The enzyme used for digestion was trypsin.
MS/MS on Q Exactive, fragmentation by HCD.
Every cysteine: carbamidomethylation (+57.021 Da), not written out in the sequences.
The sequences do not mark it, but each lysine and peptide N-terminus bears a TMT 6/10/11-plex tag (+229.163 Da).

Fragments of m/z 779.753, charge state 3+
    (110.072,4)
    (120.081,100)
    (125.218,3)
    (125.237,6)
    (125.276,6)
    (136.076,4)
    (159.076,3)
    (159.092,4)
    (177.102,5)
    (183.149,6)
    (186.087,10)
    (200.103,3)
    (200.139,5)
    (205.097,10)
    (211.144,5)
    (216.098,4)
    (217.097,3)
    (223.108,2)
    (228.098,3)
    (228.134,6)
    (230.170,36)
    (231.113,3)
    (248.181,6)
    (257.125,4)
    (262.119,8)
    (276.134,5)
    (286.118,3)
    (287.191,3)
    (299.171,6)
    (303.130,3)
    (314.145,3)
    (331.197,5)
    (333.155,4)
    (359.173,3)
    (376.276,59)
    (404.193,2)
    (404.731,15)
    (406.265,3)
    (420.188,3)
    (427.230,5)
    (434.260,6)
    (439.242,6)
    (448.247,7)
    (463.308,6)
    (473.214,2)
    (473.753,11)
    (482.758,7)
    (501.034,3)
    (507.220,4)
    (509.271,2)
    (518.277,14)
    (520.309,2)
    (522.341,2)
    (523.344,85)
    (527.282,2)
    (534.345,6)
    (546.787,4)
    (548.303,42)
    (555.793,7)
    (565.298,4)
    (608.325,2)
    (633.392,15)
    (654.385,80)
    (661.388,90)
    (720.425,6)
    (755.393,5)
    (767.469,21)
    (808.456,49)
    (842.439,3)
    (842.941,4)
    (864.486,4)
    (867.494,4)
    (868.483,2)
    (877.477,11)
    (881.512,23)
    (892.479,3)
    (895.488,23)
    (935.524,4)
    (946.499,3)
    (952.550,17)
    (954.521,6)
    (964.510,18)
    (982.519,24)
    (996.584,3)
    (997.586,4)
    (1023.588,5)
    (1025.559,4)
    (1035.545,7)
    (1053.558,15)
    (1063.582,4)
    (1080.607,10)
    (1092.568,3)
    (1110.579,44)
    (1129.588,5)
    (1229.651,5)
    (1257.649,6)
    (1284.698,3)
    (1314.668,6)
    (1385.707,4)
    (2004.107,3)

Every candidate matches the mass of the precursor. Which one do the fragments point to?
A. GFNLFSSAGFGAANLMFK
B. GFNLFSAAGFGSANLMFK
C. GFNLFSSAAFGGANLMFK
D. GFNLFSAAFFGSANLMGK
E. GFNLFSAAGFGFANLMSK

Option A: GFNLFSSAGFGAANLMFK. Matched b and y ions stand at 21 for A, 13 for B, 16 for C, 7 for D and 8 for E.

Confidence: 99%
Matched peaks: y1 (376.276), y2 (523.344), y3 (654.385), y4 (767.469), y5 (881.512), y6 (952.550), y7 (1023.588), y8 (1080.607), y10 (1284.698), b1 (287.191), b2 (434.260), b3 (548.303), b4 (661.388), b5 (808.456), b6 (895.488), b7 (982.519), b8 (1053.558), b9 (1110.579), b10 (1257.649), b11 (1314.668), b12 (1385.707), y5-NH3 (864.486), y6-NH3 (935.524), y8-NH3 (1063.582), b6-H2O (877.477), b7-H2O (964.510), b8-H2O (1035.545), b9-H2O (1092.568), a2 (406.265), a3 (520.309), a4 (633.392), a6 (867.494), a7 (954.521), a8 (1025.559), a10 (1229.651), internal SA (159.076), internal GF-CO (177.102), internal AN (186.087), internal GAA (200.103), internal NL-CO (200.139), internal GF (205.097), internal SAG (216.098), internal NL (228.134), internal AAN (257.125), internal FN (262.119), internal AGF (276.134), internal ANL (299.171), internal SSAG (303.130), internal GAAN (314.145), internal AGFG (333.155), internal NLM (359.173), imm F (120.081), whole tag (230.170)